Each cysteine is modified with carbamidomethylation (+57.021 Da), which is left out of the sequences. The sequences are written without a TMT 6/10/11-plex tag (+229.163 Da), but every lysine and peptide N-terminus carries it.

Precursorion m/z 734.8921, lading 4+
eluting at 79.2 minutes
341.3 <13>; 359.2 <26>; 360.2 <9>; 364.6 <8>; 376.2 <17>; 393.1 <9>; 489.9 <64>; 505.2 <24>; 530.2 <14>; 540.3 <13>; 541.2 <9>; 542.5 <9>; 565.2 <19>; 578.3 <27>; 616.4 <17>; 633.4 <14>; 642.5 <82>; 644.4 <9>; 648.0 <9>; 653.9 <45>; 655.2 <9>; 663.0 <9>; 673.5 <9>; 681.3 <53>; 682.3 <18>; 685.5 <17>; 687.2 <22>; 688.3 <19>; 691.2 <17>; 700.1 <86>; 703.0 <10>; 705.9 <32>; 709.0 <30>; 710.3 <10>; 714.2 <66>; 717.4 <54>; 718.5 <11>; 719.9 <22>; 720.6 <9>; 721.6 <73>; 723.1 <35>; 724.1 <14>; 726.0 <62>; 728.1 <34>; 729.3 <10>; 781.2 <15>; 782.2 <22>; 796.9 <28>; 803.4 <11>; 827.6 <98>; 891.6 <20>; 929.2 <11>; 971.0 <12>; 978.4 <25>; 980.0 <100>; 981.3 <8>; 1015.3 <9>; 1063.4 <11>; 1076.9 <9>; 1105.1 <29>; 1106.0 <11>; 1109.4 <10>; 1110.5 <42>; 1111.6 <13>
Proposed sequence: HYPTPSGWQPPRDPLPSLPYFVR, 0.90
Elemental formula: C137[13C]4H203N34[15N]O34
Share of listed intensity explained: 39%
Bond coverage: 6 of 22
Protein: Large ribosomal subunit protein mL49 (Mrpl49, Q9CQ40)
Residues: 65-87
Species: Mus musculus
Residues whose order the peaks leave open: H1-Y2, P3-T4, P5-W8, P10-L15, P16-L18, P19-R23
What each peak is: 681.3 (y5), 341.3 (y5++), 978.4 (y8), 489.9 (y8++), 827.6 (y14++), 891.6 (y15++), 1105.1 (y19++), 530.2 (b2), 728.1 (b4), 364.6 (b4++), 578.3 (b8++), 642.5 (b9++), 980.0 (b15++), 653.9 (b15+++), 710.3 (b4-H2O), 682.3 (y5 isotope), 729.3 (b4 isotope)

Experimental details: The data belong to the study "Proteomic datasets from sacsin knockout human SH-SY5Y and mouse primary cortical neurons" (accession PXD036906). The sample was taken from Mus musculus. Cleaved with trypsin. Frag. method: CID. MS2 resolution: low (0.5 m/z tolerance).